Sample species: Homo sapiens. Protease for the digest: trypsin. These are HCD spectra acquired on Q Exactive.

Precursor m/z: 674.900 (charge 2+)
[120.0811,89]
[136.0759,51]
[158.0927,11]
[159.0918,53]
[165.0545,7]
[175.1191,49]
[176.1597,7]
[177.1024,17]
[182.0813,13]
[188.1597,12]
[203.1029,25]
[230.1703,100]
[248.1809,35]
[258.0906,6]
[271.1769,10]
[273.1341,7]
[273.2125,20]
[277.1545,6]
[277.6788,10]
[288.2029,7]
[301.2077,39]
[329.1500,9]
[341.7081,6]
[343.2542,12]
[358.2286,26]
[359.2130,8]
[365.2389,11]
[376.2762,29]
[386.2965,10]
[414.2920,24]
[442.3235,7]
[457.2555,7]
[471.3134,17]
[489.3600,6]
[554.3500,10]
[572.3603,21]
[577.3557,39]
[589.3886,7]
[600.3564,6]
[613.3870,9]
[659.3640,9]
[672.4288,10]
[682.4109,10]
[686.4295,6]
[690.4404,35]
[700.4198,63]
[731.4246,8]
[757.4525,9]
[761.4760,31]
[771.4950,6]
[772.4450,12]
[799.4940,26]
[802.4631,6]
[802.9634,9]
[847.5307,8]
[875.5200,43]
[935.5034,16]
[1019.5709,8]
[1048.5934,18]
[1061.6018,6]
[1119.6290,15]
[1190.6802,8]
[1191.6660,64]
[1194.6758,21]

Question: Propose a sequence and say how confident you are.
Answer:
1) [TMT6plex]-ALYLANWIR 99%

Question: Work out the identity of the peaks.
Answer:
- immonium Y, 136.08
- y1-NH3, 158.09
- immonium W, 159.09
- y1, 175.12
- intact tag, 230.17
- y2-NH3, 271.18
- a1, 273.21
- y2, 288.20
- b1, 301.21
- a2, 386.30
- b2, 414.29
- y3-NH3, 457.26
- b3, 577.36
- y5, 659.36
- b4-H2O, 672.43
- b4, 690.44
- b5, 761.48
- y6, 772.45
- a6, 847.53
- b6, 875.52
- y7, 935.50
- y8, 1048.59
- b7, 1061.60

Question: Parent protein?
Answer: ER lumen protein-retaining receptor 3 (KDELR3, O43731), residues 160 to 168.